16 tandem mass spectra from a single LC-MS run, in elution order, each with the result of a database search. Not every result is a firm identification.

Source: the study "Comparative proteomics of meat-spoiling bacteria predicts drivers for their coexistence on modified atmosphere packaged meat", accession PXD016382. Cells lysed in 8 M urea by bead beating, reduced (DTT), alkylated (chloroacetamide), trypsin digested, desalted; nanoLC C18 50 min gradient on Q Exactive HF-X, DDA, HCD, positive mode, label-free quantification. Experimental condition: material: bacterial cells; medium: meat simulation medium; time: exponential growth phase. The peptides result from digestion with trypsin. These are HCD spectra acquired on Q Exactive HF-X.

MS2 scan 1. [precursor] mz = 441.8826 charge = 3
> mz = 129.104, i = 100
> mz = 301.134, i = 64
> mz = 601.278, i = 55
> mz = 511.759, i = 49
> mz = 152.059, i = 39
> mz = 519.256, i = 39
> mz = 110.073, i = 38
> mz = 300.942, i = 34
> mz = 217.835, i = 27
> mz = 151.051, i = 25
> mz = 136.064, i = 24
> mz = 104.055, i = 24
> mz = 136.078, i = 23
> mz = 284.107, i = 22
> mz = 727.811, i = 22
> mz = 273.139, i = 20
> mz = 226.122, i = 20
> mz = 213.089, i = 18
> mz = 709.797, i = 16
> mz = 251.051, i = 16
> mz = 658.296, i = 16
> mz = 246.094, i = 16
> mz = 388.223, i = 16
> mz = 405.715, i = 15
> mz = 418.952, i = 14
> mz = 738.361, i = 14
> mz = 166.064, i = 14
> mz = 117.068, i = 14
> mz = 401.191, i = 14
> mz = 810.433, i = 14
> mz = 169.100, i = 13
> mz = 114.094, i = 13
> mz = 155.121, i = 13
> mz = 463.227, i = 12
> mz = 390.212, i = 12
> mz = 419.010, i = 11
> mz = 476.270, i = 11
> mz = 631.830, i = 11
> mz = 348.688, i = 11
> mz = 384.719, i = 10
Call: YHPDYKETNR isolated at M+1
Posterior probability: 0.99
Not ruled out: none close
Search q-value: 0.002; From protein: Regulator (rnyF, A0A1D2LH24); Location: 66-75
Fragment annotation: b2 = 301.134, y8 2+ = 511.759, y4 = 519.256, Imm-H = 110.073, Imm-Y = 136.078, a2 = 273.139, y6 2+ = 405.715, y6 = 810.433, y7 2+ = 463.227, y3 = 390.212

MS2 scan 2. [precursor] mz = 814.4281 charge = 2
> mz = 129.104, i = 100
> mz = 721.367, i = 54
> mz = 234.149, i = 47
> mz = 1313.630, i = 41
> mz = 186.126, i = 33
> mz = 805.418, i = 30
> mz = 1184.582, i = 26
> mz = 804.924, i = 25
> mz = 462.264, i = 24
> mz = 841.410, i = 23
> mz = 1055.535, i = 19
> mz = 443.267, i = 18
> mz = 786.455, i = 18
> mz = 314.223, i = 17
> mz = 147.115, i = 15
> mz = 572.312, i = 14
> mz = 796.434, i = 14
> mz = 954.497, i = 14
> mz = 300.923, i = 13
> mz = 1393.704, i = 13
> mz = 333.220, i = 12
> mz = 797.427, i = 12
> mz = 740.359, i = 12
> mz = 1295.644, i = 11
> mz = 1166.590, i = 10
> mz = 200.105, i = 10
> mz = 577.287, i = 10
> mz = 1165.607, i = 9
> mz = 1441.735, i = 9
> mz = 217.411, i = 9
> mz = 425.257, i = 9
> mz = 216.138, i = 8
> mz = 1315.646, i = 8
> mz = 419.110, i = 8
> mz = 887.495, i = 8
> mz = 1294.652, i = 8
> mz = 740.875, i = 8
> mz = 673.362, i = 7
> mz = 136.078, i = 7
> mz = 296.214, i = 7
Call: GKKEETLTYDEVSK isolated at M+1
Posterior probability: 0.99
Not ruled out: none close
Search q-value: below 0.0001; From protein: RNA polymerase sigma factor SigA (sigA, A0A1D2LHL7); Location: 23-36
Fragment annotation: y1-H2O = 129.104, y12 2+ = 721.367, y2 = 234.149, y11 = 1313.630, b2 = 186.126, p-NH3 2+ = 805.418, y10 = 1184.582, p-H2O 2+ = 804.924, y4 = 462.264, y7 = 841.410, y9 = 1055.535, b4 = 443.267, b7 = 786.455, b3 = 314.223, y1 = 147.115, b5 = 572.312, y8 = 954.497, b12 = 1393.704, y3 = 333.220, y6 = 740.359, y5 = 577.287, y12 = 1441.735, b4-H2O = 425.257, y2-H2O = 216.138, b8 = 887.495, b13 2+ = 740.875, b6 = 673.362, Imm-Y = 136.078, b3-H2O = 296.214

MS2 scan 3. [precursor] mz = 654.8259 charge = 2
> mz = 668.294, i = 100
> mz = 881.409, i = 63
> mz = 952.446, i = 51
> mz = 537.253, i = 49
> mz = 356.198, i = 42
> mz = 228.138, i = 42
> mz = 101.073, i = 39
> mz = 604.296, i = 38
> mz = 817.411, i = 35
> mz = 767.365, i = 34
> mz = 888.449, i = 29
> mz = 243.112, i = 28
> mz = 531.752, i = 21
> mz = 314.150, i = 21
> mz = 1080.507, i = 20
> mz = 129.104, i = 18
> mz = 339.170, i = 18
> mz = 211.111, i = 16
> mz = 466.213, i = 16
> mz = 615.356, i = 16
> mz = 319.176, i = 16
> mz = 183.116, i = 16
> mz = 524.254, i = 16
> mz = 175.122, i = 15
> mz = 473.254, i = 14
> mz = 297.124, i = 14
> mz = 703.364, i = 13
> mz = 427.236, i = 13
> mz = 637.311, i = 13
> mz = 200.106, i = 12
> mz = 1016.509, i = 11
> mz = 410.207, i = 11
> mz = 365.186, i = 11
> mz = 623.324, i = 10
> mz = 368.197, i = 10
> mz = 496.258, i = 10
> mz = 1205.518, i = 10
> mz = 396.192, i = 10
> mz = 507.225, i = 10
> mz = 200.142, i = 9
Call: LNQANVMAM[Oxidation]SGR isolated at M+1
Posterior probability: 0.99
Not ruled out: none close
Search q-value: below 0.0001; From protein: Potassium-transporting ATPase ATP-binding subunit (kdpB, A0A2X0RXI4); Location: 283-294
Fragment annotation: y6 = 668.294, y8 = 881.409, y9 = 952.446, y5 = 537.253, b3 = 356.198, b2 = 228.138, Imm-Q = 101.073, y6-CH4SO = 604.296, y8-CH4SO = 817.411, y7 = 767.365, y9-CH4SO = 888.449, int. NQ = 243.112, y10-H2O 2+ = 531.752, int. NQA = 314.150, y10 = 1080.507, b3-NH3 = 339.170, b2-NH3 = 211.111, y4 = 466.213, y3 = 319.176, b5-NH3 = 524.254, y1 = 175.122, y5-CH4SO = 473.254, y7-CH4SO = 703.364, b4 = 427.236, int. QA = 200.106, y10-CH4SO = 1016.509, b4-NH3 = 410.207, b6-NH3 = 623.324, a2 = 200.142

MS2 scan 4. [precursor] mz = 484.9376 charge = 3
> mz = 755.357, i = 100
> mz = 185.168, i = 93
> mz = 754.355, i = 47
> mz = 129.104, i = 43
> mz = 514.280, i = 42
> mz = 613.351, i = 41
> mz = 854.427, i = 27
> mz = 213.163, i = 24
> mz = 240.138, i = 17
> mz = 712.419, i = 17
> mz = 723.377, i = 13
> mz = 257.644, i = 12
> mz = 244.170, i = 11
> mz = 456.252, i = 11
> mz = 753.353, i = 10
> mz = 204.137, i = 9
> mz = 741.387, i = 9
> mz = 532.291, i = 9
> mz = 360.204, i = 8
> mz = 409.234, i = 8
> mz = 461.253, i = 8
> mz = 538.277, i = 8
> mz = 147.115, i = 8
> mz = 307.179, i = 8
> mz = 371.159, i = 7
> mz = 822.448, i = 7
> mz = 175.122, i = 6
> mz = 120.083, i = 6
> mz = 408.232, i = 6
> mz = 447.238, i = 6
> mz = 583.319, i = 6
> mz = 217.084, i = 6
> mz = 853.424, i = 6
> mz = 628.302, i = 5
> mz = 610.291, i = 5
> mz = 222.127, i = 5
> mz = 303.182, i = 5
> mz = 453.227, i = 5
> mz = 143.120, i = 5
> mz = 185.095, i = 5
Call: unknown

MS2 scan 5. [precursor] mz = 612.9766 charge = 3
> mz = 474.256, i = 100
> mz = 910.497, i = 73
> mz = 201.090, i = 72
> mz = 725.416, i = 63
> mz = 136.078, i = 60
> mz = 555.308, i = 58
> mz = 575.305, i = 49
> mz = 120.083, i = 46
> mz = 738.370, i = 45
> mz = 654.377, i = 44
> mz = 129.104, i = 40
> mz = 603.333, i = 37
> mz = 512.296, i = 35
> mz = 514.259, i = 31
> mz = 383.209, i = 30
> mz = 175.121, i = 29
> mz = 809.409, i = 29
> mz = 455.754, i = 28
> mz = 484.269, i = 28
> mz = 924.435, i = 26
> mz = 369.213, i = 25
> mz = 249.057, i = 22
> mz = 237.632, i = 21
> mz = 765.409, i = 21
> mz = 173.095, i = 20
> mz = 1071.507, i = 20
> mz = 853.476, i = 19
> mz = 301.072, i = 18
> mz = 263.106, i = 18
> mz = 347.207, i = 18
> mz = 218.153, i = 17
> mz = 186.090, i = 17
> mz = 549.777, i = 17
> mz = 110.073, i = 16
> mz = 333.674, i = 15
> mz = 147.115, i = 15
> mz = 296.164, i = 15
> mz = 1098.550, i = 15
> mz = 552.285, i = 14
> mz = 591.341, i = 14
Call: KTHNQGVFDAYTPAMR isolated at M+1
Posterior probability: 0.99
Not ruled out: none close
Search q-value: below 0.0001
Fragment annotation: y4 = 474.256, Imm-Y = 136.078, y5 = 575.305, Imm-F = 120.083, y6 = 738.370, b9 2+ = 514.259, b7 2+ = 383.209, y1 = 175.121, y7 = 809.409, y8 = 924.435, y4 2+ = 237.632, b7 = 765.409, y9 = 1071.507, int. FD = 263.106, int. QG = 186.090, b10 2+ = 549.777, Imm-H = 110.073, b6 2+ = 333.674, b10 = 1098.550

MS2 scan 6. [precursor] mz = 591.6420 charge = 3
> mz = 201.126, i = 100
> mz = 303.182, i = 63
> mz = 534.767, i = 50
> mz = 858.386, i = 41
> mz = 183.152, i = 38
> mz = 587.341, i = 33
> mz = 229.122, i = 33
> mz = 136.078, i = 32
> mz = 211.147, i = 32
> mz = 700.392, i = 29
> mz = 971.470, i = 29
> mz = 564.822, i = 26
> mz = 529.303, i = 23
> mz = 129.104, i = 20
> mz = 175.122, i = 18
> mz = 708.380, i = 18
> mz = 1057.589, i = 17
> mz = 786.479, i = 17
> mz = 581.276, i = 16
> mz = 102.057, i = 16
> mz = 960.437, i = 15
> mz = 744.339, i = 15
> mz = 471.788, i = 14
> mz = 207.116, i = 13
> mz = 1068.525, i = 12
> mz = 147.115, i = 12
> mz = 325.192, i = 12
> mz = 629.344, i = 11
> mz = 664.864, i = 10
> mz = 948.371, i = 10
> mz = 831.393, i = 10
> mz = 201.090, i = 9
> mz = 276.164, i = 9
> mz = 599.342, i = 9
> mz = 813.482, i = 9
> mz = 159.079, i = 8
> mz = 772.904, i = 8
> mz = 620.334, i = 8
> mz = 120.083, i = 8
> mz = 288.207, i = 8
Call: DLESAEAN[Deamidated]GVAKPMLAR
Posterior probability: 0.98
Not ruled out: none close
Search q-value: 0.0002; From protein: Gamma-glutamyl phosphate reductase (proA, A0A2X0QBY5); Location: 52-68
Fragment annotation: a2 = 201.126, y5 = 587.341, b2 = 229.122, y11 2+ = 564.822, y10 2+ = 529.303, y1 = 175.122, y14 2+ = 708.380, y10 = 1057.589, y7 = 786.479, Imm-E = 102.057, y9 2+ = 471.788, y12 2+ = 629.344, y13 2+ = 664.864, y15 2+ = 772.904, y12-H2O 2+ = 620.334

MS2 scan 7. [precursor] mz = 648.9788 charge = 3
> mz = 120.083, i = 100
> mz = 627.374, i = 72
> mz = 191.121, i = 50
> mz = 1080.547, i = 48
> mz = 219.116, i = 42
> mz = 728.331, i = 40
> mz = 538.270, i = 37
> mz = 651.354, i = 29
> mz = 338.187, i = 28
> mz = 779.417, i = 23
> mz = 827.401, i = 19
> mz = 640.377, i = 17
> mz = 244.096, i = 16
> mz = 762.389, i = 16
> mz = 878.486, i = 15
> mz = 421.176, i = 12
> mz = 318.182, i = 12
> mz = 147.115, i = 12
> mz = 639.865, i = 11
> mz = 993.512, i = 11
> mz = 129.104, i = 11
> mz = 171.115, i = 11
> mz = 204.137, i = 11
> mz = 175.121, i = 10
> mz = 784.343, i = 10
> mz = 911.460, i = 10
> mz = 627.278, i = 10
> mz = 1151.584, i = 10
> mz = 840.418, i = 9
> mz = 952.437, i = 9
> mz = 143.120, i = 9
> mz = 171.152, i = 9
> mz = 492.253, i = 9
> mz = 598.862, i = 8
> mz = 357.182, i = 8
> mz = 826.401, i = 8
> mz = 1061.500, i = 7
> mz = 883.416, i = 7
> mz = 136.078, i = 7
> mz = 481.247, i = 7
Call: FENHGQAVSFVTSSDYR isolated at M+1
Posterior probability: 0.90
Not ruled out: none close
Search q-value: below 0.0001; From protein: RNA helicase (deaD, A0A1D2KMV1); Location: 336-352
Fragment annotation: Imm-F = 120.083, y6 = 728.331, y2 = 338.187, y7 = 827.401, y1 = 175.121, b7 = 784.343, y5 = 627.278, b9-H2O = 952.437, y9 = 1061.500, b8 = 883.416, Imm-Y = 136.078

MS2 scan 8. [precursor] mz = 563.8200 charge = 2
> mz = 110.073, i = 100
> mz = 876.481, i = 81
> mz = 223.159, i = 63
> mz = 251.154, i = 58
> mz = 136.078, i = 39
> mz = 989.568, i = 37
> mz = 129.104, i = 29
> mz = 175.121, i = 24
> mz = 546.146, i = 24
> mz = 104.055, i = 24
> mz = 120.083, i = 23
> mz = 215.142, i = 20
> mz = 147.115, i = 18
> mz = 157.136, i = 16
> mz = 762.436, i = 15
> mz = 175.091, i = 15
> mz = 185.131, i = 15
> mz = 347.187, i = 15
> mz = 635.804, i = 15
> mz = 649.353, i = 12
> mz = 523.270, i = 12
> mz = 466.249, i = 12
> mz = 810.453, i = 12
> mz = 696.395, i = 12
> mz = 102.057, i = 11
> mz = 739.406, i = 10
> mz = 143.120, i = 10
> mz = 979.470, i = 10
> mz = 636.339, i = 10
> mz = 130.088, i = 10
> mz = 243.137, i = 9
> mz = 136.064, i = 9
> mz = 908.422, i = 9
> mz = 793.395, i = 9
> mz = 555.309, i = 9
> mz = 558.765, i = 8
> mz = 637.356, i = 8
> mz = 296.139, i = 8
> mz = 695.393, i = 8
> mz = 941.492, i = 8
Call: HLNINVFNR
Posterior probability: 0.99
Not ruled out: none close
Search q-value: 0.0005; Specificity: one end was not made by the enzyme
Fragment annotation: Imm-H = 110.073, y7 = 876.481, a2 = 223.159, b2 = 251.154, y8 = 989.568, y1 = 175.121, Imm-F = 120.083, y6 = 762.436, b3-H2O = 347.187, y5 = 649.353, p-NH3 2+ = 555.309

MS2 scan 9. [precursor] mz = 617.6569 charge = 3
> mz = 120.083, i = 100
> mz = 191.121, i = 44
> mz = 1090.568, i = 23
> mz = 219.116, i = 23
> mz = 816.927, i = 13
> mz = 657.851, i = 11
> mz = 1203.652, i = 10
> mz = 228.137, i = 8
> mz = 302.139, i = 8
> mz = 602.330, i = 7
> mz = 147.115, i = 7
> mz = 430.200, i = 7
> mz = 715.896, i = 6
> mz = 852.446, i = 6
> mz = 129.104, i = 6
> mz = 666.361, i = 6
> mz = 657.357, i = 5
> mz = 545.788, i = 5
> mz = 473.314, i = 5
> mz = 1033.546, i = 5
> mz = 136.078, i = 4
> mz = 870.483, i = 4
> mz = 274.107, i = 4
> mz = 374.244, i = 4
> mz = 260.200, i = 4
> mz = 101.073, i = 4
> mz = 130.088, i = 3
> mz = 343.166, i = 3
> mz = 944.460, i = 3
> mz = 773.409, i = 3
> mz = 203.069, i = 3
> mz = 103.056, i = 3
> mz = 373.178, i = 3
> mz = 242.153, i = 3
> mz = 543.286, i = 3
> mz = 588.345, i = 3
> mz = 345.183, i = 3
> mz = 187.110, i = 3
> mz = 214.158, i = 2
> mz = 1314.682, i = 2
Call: FASDVQLGYN[Ammonia-loss]GKDVNLK
Posterior probability: 0.75
Not ruled out: none close
Fragment annotation: Imm-F = 120.083, a2 = 191.121, y10 = 1090.568, b2 = 219.116, y15 2+ = 816.927, y12-NH3 2+ = 657.851, y11 = 1203.652, int. VQ = 228.137, int. SDV = 302.139, y11 2+ = 602.330, y1 = 147.115, int. SDVQ = 430.200, y13 2+ = 715.896, y16 2+ = 852.446, y1-H2O = 129.104, y12 2+ = 666.361, y12-H2O 2+ = 657.357, y10 2+ = 545.788, y4 = 473.314, y9 = 1033.546, Imm-Y = 136.078, y8 = 870.483, int. ASD = 274.107, y3 = 374.244, y2 = 260.200, Imm-Q = 101.073, y1-NH3 = 130.088, int. DVQ = 343.166, y14 2+ = 773.409, int. SD = 203.069, int. ASDV = 373.178, int. QL = 242.153, y5 = 588.345, int. QL-CO = 214.158, y12-NH3 = 1314.682

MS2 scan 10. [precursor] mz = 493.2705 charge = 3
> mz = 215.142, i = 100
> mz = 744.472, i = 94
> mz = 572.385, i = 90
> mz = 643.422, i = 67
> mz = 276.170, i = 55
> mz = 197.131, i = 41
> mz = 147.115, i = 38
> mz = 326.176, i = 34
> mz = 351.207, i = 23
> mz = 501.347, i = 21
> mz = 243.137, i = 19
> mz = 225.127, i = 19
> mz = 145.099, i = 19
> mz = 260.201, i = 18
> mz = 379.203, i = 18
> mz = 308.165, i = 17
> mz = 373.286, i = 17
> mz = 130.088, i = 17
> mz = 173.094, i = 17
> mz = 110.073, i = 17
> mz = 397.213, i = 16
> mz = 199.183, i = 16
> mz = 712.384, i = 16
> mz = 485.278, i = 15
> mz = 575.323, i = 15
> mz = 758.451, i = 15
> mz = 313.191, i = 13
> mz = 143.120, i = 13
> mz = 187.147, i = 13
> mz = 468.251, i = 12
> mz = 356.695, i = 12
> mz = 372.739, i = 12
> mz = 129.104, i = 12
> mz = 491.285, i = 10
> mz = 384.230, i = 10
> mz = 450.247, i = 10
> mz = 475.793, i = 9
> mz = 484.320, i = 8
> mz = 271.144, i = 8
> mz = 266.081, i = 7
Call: N[Ammonia-loss]NATLGLVHAIDTR
Posterior probability: 0.20
Not ruled out: NN[Ammonia-loss]ATLGLVHAIDTR (confidence 0.20)
Same sequence; the site is what is uncertain.
Fragment annotation, taking the likeliest candidate: y2 = 276.170, Imm-H = 110.073, y6 = 712.384, y5 = 575.323, y6 2+ = 356.695, y9 2+ = 491.285, b3-NH3 = 266.081

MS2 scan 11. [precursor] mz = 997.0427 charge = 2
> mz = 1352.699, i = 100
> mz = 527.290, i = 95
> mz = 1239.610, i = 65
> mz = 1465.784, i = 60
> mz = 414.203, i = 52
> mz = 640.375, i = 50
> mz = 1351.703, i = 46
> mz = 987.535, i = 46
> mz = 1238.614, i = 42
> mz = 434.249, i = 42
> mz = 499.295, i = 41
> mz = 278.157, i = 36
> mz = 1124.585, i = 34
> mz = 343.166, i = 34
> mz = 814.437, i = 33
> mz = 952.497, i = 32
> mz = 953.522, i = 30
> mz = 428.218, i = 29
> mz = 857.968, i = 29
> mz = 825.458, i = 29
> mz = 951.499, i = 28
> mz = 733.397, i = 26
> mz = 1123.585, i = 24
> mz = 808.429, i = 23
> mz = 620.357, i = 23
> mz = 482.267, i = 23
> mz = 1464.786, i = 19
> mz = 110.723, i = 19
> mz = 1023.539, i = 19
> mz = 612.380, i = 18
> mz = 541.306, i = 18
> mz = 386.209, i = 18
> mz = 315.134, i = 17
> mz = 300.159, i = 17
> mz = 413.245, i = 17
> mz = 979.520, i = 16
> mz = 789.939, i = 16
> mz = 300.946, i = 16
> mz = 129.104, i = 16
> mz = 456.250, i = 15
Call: AGVDALIIDTAHGHSVGVMK isolated at M+2
Posterior probability: 0.99
Not ruled out: none close
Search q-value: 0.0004; From protein: Inosine-5'-monophosphate dehydrogenase (guaB, A0A1D2KFH5); Location: 243-262
Fragment annotation: y13 13C = 1352.699, b6 = 527.290, y12 13C = 1239.610, y14 13C = 1465.784, b5 = 414.203, b7 = 640.375, y13 = 1351.703, y12 = 1238.614, y4 = 434.249, a6 = 499.295, y2 = 278.157, y11 13C = 1124.585, b4 = 343.166, y8 = 814.437, y9 13C = 952.497, y9 = 951.499, y11 = 1123.585, y6 = 620.357, y14 = 1464.786, a7 = 612.380, a5 = 386.209, int. DAL = 300.159, int. DALI = 413.245, y1-H2O = 129.104

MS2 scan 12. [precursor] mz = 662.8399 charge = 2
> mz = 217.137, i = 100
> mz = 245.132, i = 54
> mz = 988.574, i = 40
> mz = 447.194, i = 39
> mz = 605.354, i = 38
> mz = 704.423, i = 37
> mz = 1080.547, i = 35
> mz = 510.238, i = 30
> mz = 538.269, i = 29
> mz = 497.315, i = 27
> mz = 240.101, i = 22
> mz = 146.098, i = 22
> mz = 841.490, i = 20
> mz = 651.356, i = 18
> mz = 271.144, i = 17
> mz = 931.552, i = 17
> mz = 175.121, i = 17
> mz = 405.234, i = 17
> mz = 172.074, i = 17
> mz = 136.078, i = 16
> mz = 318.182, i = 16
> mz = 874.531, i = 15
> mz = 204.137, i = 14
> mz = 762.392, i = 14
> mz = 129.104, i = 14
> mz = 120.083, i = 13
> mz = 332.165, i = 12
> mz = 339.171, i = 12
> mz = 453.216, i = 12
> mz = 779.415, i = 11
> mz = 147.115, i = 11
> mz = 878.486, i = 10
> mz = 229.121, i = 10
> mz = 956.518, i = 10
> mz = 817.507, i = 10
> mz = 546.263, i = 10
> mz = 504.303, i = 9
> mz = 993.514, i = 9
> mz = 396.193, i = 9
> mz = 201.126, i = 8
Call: [Delta:H(2)C(2)]-FASDVQLGYNGK
Posterior probability: 0.85
Not ruled out: none close
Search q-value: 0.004; From protein: Phosphocarrier protein HPr (ptsH, A0A1D2KKG1); Location: 29-40
Fragment annotation: a2 = 217.137, b2 = 245.132, b4 = 447.194, y10 = 1080.547, y5 = 538.269, a1 = 146.098, y6 = 651.356, int. NG = 172.074, Imm-Y = 136.078, y3 = 318.182, y2 = 204.137, y7-NH3 = 762.392, y1-H2O = 129.104, Imm-F = 120.083, b3 = 332.165, y7 = 779.415, y1 = 147.115, y8 = 878.486, b5 = 546.263, y9 = 993.514

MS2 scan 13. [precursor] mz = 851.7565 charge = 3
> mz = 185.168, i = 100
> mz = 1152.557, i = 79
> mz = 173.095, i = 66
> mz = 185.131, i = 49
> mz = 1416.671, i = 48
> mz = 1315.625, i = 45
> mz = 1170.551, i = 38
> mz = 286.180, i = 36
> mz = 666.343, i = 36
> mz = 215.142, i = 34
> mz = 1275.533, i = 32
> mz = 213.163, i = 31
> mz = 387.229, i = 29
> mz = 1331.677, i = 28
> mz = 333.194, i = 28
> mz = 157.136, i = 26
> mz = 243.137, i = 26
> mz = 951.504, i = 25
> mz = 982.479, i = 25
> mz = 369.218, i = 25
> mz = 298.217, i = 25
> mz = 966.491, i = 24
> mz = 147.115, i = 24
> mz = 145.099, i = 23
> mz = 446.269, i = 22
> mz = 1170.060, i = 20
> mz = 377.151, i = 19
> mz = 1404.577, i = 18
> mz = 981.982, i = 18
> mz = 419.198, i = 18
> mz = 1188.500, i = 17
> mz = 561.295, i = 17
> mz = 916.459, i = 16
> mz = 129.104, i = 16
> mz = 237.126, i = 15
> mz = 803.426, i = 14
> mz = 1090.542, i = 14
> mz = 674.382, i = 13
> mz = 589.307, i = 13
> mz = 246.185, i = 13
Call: VIDNFMIQSGDPKGDGTGGESIWK isolated at M+2
Posterior probability: 0.90
Not ruled out: none close
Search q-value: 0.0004
Fragment annotation: a2 = 185.168, y13 2+ = 666.343, b2 = 213.163, y13 = 1331.677, y2 = 333.194, y19 2+ 13C = 982.479, y1 = 147.115, y22 2+ = 1170.060, int. DNF = 377.151, y19 2+ = 981.982, y18 2+ = 916.459, y1-H2O = 129.104, b5 = 589.307

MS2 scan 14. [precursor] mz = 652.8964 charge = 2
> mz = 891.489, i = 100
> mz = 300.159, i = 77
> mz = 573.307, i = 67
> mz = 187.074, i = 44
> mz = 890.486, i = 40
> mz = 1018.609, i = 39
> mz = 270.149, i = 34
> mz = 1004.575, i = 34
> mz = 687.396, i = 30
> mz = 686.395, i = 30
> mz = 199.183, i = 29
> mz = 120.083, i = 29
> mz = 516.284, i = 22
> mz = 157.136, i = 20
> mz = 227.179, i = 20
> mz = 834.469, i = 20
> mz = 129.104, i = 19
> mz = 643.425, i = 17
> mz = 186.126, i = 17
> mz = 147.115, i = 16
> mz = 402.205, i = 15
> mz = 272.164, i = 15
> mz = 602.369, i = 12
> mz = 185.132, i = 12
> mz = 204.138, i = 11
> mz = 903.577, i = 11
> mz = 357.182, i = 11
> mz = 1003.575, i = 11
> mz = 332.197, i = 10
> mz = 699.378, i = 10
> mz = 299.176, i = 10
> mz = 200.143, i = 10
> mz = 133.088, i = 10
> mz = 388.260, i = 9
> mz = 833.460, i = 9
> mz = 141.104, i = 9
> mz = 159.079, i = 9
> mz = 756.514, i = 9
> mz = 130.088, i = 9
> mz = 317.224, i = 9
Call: [Carbamidomethyl]-TKDFIAALAGLK
Posterior probability: 0.40
Not ruled out: TK[Carbamidomethyl]DFIAALAGLK (confidence 0.35)
Same sequence; the site is what is uncertain.
Fragment annotation, taking the likeliest candidate: y10 = 1018.609, b2-NH3 = 270.149, Imm-F = 120.083, y1-H2O = 129.104, y7 = 643.425, y1 = 147.115, b3 = 402.205, y9 = 903.577, y4 = 388.260, b1 = 159.079, y8 = 756.514, y1-NH3 = 130.088, y3 = 317.224

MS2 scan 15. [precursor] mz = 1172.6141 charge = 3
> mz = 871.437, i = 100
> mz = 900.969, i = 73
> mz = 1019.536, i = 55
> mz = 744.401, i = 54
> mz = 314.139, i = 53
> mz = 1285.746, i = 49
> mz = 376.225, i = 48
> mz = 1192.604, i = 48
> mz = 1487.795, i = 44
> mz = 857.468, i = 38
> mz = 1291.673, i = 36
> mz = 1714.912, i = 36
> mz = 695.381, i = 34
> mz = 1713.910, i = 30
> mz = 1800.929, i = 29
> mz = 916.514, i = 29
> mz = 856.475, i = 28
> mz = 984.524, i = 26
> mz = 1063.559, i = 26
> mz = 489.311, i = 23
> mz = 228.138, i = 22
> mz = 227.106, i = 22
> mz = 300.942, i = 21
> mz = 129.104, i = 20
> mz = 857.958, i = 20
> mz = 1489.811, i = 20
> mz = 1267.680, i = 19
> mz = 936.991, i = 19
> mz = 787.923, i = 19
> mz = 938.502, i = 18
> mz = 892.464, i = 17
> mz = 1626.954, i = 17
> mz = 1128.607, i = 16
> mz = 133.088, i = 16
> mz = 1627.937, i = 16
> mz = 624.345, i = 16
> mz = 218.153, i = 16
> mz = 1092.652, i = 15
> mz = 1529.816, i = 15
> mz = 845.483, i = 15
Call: WKELGLEYPLEGINAPESPVVEM[Oxidation]ANELLGTAK isolated at M+2
Posterior probability: 0.70
Not ruled out: WKELGLEYPLEGIN[Deamidated]APESPVVEM[Oxidation]ANELLGTAK isolated at M+1 (confidence 0.20)
The extra dalton could be deamidation or an isotope peak.
From protein: Pyruvate formate-lyase-activating enzyme (pflA, A0A1D2L398); Location: 216-247
Fragment annotation, taking the likeliest candidate: y17 2+ = 900.969, b8 = 1019.536, y14 2+ = 744.401, int. PES = 314.139, y4 = 376.225, y11 = 1192.604, y14 = 1487.795, y12 = 1291.673, b15 13C = 1714.912, b15 = 1713.910, y17 = 1800.929, y9 = 916.514, b7 = 856.475, y10 = 1063.559, y5 = 489.311, int. IN = 228.138, int. PE = 227.106, y1-H2O = 129.104, y15 2+ = 787.923, y11-CH4SO = 1128.607, int. PLEGIN = 624.345, y2 = 218.153, y8 = 845.483

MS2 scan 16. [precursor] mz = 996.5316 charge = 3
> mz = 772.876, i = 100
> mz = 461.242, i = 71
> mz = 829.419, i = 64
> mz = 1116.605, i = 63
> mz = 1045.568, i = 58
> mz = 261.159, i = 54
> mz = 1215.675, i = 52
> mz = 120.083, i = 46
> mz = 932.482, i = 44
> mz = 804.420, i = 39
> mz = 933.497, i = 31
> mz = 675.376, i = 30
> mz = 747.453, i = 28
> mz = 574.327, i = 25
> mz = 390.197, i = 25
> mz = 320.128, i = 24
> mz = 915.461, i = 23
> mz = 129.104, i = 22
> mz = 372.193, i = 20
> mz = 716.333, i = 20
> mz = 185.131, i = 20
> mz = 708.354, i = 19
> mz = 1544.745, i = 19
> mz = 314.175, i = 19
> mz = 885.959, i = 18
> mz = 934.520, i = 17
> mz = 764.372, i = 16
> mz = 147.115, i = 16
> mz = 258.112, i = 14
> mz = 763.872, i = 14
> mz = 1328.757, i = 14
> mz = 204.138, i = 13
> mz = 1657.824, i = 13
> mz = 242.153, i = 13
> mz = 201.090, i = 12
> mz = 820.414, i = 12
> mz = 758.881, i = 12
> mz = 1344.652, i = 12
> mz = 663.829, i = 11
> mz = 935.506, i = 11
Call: IAFSEGTVDHSSIAELIVALQETIAENK isolated at M+2
Posterior probability: 0.99
Not ruled out: none close
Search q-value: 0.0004
Fragment annotation: b15 2+ = 772.876, y4 = 461.242, b16 2+ = 829.419, y10 = 1116.605, y9 = 1045.568, y2 = 261.159, y11 = 1215.675, Imm-F = 120.083, y8 = 932.482, y7 = 804.420, y6 = 675.376, y5 = 574.327, y8-NH3 = 915.461, y1-H2O = 129.104, y3-H2O = 372.193, b2 = 185.131, b14 2+ = 708.354, b15 = 1544.745, int. IAE = 314.175, b17 2+ = 885.959, b15-H2O 2+ 13C = 764.372, y1 = 147.115, int. QE = 258.112, b15-H2O 2+ = 763.872, y12 = 1328.757, b16 = 1657.824, int. LQ = 242.153, int. AE = 201.090, b16-H2O 2+ = 820.414, b13 = 1344.652, b13-H2O 2+ = 663.829